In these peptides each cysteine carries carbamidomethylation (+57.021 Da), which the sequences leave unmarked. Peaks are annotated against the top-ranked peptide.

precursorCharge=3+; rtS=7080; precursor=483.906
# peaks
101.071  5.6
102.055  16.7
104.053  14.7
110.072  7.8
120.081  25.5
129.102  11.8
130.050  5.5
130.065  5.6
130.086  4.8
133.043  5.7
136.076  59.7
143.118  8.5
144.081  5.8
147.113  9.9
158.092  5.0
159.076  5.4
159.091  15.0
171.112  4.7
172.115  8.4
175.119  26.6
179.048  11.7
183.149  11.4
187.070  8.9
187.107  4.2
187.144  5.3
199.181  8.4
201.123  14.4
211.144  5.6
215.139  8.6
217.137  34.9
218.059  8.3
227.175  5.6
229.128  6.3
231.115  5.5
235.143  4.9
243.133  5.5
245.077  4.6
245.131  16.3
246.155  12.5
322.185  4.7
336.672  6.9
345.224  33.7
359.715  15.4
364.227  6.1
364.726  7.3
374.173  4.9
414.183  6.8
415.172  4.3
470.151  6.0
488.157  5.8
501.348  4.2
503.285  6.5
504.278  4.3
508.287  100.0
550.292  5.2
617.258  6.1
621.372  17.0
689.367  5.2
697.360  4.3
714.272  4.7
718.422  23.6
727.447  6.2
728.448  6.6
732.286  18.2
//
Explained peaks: immonium E (102.055) | immonium M (104.053) | immonium Y (136.076) | internal VA-CO (143.118) | y1-NH3 (158.092) | internal EG-CO (159.076) | internal VA (171.112) | y1 (175.119) | internal PL-CO (183.149) | internal EG (187.070) | internal PL (211.144) | internal LE-CO (215.139) | a2 (217.137) | y2-NH3 (229.128) | internal LE (243.133) | internal ED (245.077) | b2 (245.131) | y2 (246.155) | y3 (345.224) | y6^2 (359.715) | b3 (374.173) | y4 (508.287) | b6 (617.258) | y5 (621.372) | b7-H2O (714.272) | y6 (718.422) | b7 (732.286)
Proposed sequence: MLEGGEDPLYVAR - 0.99
Modified residues: none
Chemical formula: C63H100N16O21S
Monoisotopic mass: 1448.6970 Da
Share of listed intensity explained: 64%
Bonds covered: 9 of 12
Source protein: ATPase WRNIP1 (WRNIP1, Q96S55)
Taxon: Homo sapiens
Order not shown by the fragments: M1-L2, G4-E6

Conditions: The sample was sourced from Homo sapiens. Sample details: material: colorectal tissue, microdissected cells (FFPE); clinical group: adenoma. Cleavage enzyme: trypsin. Fragmentation | HCD.